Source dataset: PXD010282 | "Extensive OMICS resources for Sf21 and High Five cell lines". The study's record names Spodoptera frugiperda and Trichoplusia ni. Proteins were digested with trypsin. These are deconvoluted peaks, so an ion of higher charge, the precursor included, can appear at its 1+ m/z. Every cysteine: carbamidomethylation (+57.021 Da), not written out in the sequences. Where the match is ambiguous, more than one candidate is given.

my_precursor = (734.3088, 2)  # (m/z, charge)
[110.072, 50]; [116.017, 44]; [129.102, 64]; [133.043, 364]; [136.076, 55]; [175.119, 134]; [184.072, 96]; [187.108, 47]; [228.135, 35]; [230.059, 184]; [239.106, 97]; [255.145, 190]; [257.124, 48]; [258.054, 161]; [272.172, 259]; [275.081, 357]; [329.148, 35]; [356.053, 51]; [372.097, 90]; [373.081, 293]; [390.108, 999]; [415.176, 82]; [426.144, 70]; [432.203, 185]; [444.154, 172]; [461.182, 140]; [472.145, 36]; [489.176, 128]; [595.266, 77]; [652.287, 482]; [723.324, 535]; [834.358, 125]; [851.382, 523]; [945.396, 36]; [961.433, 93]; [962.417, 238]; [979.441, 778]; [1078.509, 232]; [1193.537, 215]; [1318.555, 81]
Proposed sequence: CNDVQQAGYCPR
Confidence: very strong
Close rivals: none found
Modified residues: only the fixed ones
Error: -0.0 ppm
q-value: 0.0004
Assigned peaks:
133.043,a1
136.076,immonium Y
175.119,y1
228.135,int. VQ
255.145,y2-NH3
257.124,int. QQ
258.054,b2-NH3
272.172,y2
275.081,b2
329.148,int. NDV
372.097,b3-H2O
373.081,b3-NH3
390.108,b3
415.176,y3-NH3
432.203,y3
461.182,a4
472.145,b4-NH3
489.176,b4
595.266,y4
652.287,y5
723.324,y6
834.358,y7-NH3
851.382,y7
962.417,y8-NH3
979.441,y8
1078.509,y9
1193.537,y10